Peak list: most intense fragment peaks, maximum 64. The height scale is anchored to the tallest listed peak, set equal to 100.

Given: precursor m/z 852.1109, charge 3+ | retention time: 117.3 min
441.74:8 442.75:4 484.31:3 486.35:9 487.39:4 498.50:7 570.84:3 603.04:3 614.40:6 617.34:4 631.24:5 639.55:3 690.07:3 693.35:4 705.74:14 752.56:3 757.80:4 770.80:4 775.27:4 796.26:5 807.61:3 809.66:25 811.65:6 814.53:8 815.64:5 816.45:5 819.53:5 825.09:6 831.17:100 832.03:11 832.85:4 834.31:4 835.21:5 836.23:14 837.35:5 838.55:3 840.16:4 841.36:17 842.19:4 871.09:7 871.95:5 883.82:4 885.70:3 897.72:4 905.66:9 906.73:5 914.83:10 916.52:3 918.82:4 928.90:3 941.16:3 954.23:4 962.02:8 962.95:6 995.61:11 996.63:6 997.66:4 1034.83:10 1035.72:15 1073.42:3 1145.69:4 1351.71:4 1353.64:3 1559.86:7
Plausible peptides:
1) (+229.16)-QC(+57.02)VHQIPSVMMEASIQPITR: very high, 99%
PTMs: a TMT 6/10/11-plex tag on the N-terminus and carbamidomethylation on C2
Chemical formula: C106[13C]4H185N30[15N]O32S3
Theoretical neutral mass: 2553.3069 Da
Bond coverage: 9 of 19
Precursor neutral mass: 2553.311 Da
Fragment ions: b5++ 441.74, y4+ 486.35, y4+ isotope 487.39, y5+ 614.40, b3+ 617.34, b10++ 705.74, y7+ 814.53, y7+ isotope 815.64, b13++ 871.09, y8+ 885.70, b14-H2O++ 905.66, b14++ 914.83, b15-H2O++ 962.02, b6+ 995.61, b16++ 1034.83, y10+ 1145.69, y14+ 1559.86

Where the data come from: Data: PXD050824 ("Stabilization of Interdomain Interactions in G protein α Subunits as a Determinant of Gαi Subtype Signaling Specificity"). Taxon: Homo sapiens. The digest was prepared with trypsin. The peptide ions were fragmented by CID; the mass spectrometer was Orbitrap Fusion. Low-resolution MS/MS; allow 0.5 m/z on fragment masses.